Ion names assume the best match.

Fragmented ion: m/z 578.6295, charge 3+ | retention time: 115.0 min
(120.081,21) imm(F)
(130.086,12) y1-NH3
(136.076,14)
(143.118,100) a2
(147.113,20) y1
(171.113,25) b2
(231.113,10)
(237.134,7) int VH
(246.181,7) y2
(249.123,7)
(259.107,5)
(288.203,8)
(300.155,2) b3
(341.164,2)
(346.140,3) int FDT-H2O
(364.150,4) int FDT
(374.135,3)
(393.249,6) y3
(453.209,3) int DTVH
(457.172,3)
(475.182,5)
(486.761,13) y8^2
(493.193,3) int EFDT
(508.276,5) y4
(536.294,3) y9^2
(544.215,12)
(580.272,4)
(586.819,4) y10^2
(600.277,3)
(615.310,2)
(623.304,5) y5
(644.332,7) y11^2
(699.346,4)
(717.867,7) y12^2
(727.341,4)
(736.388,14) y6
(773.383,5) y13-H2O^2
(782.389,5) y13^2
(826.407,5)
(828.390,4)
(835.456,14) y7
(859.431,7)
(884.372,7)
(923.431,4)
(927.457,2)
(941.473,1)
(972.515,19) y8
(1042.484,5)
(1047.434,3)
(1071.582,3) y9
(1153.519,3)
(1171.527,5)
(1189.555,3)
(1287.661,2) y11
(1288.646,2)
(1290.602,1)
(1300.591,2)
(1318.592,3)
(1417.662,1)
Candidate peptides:
  GLEFDTVHVLDDFVK, probability 0.99
Mods: none
Precursor error: -0.3 ppm
Organism: Homo sapiens
Neutral mass: 1732.867 Da

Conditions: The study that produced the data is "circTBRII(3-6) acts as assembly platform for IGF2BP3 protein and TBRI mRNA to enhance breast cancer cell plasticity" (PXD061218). The origin of the sample is Homo sapiens. Peptides were generated by digestion with trypsin. Mass spectrometer Orbitrap Exploris 480, fragmentation HCD.